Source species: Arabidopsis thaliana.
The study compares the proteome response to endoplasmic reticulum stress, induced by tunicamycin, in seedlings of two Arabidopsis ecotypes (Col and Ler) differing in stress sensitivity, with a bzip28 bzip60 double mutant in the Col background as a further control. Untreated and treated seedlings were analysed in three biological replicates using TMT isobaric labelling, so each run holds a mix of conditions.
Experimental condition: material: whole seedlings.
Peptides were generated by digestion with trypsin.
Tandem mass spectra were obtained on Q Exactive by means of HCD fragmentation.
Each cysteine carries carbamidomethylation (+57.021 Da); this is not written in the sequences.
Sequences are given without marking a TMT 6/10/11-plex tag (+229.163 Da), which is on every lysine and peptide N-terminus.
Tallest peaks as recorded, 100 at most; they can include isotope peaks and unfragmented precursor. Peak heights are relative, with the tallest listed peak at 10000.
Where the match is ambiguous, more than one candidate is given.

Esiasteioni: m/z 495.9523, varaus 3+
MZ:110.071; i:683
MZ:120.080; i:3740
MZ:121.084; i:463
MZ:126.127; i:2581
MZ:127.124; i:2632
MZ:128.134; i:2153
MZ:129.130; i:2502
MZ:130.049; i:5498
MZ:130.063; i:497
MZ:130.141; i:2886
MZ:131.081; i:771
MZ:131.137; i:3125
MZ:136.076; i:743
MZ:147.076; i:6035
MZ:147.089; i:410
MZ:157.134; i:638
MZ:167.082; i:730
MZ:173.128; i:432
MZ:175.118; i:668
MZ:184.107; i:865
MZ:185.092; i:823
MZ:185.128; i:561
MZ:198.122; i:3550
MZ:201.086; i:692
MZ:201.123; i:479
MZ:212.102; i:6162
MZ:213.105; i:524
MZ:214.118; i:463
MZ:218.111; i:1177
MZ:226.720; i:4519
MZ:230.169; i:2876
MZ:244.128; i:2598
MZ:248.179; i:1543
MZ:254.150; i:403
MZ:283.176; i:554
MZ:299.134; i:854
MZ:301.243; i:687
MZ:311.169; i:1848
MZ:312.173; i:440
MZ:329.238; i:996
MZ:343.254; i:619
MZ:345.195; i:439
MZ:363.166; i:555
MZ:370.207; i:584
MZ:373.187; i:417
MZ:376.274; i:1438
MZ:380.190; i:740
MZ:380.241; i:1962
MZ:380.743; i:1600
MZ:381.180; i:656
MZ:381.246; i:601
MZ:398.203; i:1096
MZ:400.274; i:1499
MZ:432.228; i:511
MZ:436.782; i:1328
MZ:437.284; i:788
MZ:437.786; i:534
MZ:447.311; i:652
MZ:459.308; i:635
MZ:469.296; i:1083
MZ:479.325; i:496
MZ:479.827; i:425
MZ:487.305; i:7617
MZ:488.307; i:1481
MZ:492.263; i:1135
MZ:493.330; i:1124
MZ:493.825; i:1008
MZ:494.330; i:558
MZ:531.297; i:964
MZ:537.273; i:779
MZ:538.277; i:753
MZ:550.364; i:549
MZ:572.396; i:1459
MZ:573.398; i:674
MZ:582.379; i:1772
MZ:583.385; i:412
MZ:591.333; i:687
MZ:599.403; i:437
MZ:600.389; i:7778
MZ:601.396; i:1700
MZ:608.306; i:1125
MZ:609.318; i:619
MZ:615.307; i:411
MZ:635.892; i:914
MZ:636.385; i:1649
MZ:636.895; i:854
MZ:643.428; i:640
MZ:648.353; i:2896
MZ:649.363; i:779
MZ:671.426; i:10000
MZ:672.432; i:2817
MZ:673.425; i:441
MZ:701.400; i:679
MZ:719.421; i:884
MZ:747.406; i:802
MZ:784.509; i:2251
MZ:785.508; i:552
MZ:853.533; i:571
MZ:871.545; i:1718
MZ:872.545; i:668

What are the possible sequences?
VASIALSPNVSAQ (0.99)

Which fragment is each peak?
reporter = 126.127, reporter = 127.124, reporter = 128.134, reporter = 129.130, reporter = 130.141, reporter = 131.137, y1 = 147.076, y2-NH3 = 201.086, y2 = 218.111, intact tag = 230.169, int. SPN = 299.134, a1 = 301.243, int. PNV = 311.169, int. PNV iso1 = 312.173, b1 = 329.238, int. SPNV = 398.203, b2 = 400.274, a3 = 459.308, b3-H2O = 469.296, b3 = 487.305, b3 iso1 = 488.307, a4 = 572.396, a4 iso1 = 573.398, b4-H2O = 582.379, b4-H2O iso1 = 583.385, b4 = 600.389, b4 iso1 = 601.396, y6 = 615.307, a5 = 643.428, b5 = 671.426, b5 iso1 = 672.432, b5 iso2 = 673.425, b6 = 784.509, b6 iso1 = 785.508, b7-H2O = 853.533, b7 = 871.545, b7 iso1 = 872.545